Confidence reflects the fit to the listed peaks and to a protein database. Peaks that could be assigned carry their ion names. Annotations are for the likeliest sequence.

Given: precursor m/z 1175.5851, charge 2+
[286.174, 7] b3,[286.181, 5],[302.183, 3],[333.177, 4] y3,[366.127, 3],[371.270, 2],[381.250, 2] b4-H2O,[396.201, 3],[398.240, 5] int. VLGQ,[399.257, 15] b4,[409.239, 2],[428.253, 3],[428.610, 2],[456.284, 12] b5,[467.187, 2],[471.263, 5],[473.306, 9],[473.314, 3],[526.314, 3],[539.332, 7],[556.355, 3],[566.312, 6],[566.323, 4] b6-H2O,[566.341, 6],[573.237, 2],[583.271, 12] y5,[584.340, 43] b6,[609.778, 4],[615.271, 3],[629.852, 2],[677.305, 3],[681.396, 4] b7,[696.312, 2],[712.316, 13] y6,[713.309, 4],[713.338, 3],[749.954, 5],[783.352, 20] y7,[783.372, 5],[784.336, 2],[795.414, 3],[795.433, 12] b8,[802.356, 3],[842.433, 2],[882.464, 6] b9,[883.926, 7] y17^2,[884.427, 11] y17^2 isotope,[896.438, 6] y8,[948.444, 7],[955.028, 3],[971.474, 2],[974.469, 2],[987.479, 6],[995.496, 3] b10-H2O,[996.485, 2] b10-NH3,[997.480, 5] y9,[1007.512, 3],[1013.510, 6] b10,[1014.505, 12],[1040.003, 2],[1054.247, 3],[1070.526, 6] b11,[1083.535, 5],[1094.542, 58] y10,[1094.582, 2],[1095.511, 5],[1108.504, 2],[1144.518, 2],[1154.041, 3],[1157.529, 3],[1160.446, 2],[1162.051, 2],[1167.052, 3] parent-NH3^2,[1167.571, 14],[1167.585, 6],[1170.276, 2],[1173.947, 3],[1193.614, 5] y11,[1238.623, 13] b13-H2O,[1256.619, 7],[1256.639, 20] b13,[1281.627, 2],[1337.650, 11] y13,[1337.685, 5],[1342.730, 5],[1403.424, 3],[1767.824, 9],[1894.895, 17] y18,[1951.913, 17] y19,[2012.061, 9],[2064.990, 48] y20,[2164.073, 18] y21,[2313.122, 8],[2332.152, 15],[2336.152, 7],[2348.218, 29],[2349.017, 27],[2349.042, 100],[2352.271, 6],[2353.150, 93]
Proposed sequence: SVVLGQPNSMGSVPTLAESYDAK
Assignment confidence: 99%
Elemental formula: C101H164N26O36S; Monoisotopic mass: 2349.1522 Da; Precursor error: +1.5 ppm; Cleavages seen: 18 of 22; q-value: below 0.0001; Source protein: arginine deiminase (D1631_01220, A0A3M7TCR7); Observed mass: 2349.156 Da

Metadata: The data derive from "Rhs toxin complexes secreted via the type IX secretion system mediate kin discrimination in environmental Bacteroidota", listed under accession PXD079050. Taxon: Chryseobacterium nematophagum. The sample: material: culture supernatant (secreted proteins); time: overnight culture; extract: TCA precipitation. The digest was prepared with trypsin. The spectra were recorded on timsTOF HT.